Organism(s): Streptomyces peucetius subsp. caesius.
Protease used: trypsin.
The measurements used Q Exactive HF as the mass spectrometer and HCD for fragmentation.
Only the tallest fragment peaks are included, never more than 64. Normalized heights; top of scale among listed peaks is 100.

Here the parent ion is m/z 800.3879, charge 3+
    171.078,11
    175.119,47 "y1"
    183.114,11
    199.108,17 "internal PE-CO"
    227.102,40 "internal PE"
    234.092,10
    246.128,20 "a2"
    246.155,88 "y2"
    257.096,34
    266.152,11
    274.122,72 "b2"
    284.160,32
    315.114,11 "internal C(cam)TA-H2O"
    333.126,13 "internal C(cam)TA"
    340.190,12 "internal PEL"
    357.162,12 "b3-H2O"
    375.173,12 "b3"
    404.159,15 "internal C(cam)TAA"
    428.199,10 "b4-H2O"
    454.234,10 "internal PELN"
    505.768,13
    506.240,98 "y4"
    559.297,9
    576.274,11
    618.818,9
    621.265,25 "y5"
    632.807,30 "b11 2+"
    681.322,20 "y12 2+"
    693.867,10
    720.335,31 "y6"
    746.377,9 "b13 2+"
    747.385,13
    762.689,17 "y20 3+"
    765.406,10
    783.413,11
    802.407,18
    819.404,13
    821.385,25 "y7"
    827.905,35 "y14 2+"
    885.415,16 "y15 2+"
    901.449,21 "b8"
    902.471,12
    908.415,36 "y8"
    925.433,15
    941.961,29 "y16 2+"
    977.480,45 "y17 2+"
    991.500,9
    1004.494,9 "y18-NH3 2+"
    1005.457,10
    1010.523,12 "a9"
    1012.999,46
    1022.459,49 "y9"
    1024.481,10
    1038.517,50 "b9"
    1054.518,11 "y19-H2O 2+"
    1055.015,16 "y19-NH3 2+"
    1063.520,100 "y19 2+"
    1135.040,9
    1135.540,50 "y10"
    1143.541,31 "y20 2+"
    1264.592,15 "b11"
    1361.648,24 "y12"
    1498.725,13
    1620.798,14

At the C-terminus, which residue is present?
Arginine, symbol R.

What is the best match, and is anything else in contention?
IC(cam)TAALDRHPELNSTVDMEAR, probability 99%